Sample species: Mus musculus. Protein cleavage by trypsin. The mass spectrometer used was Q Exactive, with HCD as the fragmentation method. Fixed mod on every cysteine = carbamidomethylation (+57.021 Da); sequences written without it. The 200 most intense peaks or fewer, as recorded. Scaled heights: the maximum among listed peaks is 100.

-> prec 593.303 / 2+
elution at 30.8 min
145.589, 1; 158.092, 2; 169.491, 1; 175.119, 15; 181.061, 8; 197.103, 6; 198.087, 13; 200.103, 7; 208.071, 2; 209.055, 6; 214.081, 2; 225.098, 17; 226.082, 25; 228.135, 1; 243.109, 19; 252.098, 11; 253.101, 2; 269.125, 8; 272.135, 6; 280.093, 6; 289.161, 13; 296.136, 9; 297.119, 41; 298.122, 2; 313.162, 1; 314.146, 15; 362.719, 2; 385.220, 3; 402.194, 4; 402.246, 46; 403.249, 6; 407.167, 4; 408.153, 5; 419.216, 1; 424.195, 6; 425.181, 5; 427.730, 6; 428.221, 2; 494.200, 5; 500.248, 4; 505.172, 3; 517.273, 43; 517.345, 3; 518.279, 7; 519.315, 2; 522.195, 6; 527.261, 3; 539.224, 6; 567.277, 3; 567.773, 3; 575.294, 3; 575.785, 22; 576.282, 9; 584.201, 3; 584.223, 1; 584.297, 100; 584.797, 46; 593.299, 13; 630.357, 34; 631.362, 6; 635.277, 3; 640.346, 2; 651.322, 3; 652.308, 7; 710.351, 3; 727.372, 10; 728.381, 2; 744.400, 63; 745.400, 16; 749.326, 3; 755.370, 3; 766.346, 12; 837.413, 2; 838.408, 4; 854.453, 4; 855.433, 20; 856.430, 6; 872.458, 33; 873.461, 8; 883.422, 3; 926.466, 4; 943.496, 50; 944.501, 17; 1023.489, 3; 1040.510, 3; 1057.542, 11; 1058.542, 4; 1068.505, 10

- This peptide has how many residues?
  Residue count: 10.

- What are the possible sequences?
    QNAQNLDLNR | 99%

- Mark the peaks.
  158.092 -> y1-NH3+, 175.119 -> y1+, 200.103 -> int. AQ, 225.098 -> b2-H2O+, 226.082 -> b2-NH3+, 228.135 -> int. NL, 243.109 -> b2+, 272.135 -> y2-NH3+, 289.161 -> y2+, 296.136 -> b3-H2O+, 297.119 -> b3-NH3+, 298.122 -> b3-NH3+ M+1, 314.146 -> b3+, 385.220 -> y3-NH3+, 402.246 -> y3+, 403.249 -> y3+ M+1, 424.195 -> b4-H2O+, 425.181 -> b4-NH3+, 427.730 -> y7-H2O++, 428.221 -> y7-NH3++, 500.248 -> y4-NH3+, 517.273 -> y4+, 518.279 -> y4+ M+1, 539.224 -> b5-NH3+, 584.297 -> p-H2O++, 584.797 -> p-H2O++ M+1, 593.299 -> p++, 630.357 -> y5+, 631.362 -> y5+ M+1, 651.322 -> b6-H2O+, 652.308 -> b6-NH3+, 727.372 -> y6-NH3+, 728.381 -> y6-NH3+ M+1, 744.400 -> y6+, 745.400 -> y6+ M+1, 766.346 -> b7-H2O+, 854.453 -> y7-H2O+, 855.433 -> y7-NH3+, 856.430 -> y7-NH3+ M+1, 872.458 -> y7+, 873.461 -> y7+ M+1, 926.466 -> y8-NH3+, 943.496 -> y8+, 944.501 -> y8+ M+1, 1040.510 -> y9-NH3+, 1057.542 -> y9+, 1058.542 -> y9+ M+1

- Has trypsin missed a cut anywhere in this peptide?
  It has none.